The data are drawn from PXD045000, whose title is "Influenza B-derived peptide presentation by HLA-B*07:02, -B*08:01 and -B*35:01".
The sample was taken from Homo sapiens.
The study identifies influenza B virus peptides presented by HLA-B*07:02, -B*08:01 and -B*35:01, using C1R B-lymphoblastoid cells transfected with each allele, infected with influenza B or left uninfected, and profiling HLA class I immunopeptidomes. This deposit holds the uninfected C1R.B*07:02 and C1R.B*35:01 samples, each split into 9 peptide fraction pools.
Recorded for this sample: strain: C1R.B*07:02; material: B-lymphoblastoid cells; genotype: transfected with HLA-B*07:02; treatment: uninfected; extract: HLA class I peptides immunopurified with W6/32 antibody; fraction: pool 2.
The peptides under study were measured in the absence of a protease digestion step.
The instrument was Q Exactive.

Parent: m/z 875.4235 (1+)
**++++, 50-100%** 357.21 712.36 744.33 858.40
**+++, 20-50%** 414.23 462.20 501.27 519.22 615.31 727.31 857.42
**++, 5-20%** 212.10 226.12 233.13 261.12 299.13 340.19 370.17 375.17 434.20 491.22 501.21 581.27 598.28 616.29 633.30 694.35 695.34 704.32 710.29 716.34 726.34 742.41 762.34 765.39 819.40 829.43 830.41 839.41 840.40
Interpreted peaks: 357.21: y3+; 414.23: y4+; 501.27: y5+; 615.31: y6+; 712.36: y7+; 261.12: b2+; 375.17: b3+; 462.20: b4+; 519.22: b5+; 744.33: b7+; 598.28: y6-NH3+; 694.35: y7-H2O+; 695.34: y7-NH3+; 501.21: b5-H2O+; 727.31: b7-NH3+; 233.13: a2+; 434.20: a4+; 491.22: a5+; 716.34: a7+; 857.42: p-H2O+; 858.40: p-NH3+; 212.10: internal-PN; 226.12: internal-PQ; 299.13: internal-PNS; 370.17: internal-SGPQ; 581.27: internal-PNSGPQ
Possible identities:
#1 YPNSGPQL - near certain, 99%
PTMs: none
Theoretical neutral mass: 874.4185 Da
Mass error: -2.6 ppm
Bonds covered: 6 of 7
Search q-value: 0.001
Organism: Homo sapiens
Precursor neutral mass: 874.416 Da
Residues whose order the peaks leave open: P6-Q7